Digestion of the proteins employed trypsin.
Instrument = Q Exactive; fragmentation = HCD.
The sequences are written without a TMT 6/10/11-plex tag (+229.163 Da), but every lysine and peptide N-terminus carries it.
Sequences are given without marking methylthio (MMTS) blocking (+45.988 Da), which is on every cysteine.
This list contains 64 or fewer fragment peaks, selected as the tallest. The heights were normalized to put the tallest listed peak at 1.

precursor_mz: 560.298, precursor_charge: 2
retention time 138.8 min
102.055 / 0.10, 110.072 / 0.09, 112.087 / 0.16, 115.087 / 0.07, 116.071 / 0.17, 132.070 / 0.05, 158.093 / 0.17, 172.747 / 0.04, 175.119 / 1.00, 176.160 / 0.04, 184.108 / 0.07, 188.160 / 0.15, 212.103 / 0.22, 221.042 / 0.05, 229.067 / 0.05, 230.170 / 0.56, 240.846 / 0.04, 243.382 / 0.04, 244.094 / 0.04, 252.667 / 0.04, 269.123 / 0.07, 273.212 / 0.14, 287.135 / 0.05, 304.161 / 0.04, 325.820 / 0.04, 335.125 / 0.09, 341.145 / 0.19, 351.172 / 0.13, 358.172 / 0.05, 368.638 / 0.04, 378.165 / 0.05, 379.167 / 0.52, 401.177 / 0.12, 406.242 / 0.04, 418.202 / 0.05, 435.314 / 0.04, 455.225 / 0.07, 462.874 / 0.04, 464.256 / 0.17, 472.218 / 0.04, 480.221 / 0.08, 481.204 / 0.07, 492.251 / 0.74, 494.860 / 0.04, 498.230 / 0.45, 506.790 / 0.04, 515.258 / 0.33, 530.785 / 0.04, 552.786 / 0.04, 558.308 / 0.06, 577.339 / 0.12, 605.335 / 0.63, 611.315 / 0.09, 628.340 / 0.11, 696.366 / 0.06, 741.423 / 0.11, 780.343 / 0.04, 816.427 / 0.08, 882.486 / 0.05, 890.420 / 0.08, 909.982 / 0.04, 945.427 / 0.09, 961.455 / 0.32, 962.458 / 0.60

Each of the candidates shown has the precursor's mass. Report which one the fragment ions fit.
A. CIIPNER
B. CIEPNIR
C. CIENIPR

It is A, CIIPNER. How many b and y ions does each candidate match? 10 for A, 5 for B and 5 for C.

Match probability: 99%
Ions assigned: imm(E) at 102.055, imm(R-17) at 112.087, y1-17 at 158.093, y1 at 175.119, internal PN-28 at 184.108, internal PN at 212.103, tag ion at 230.170, internal NE at 244.094, y2-17 at 287.135, y2 at 304.161, internal PNE at 341.145, a1 at 351.172, b1 at 379.167, y3-17 at 401.177, y3 at 418.202, a2 at 464.256, b2 at 492.251, y4-17 at 498.230, y4 at 515.258, a3 at 577.339, b3 at 605.335, y5-17 at 611.315, y5 at 628.340, y6 at 741.423, b5 at 816.427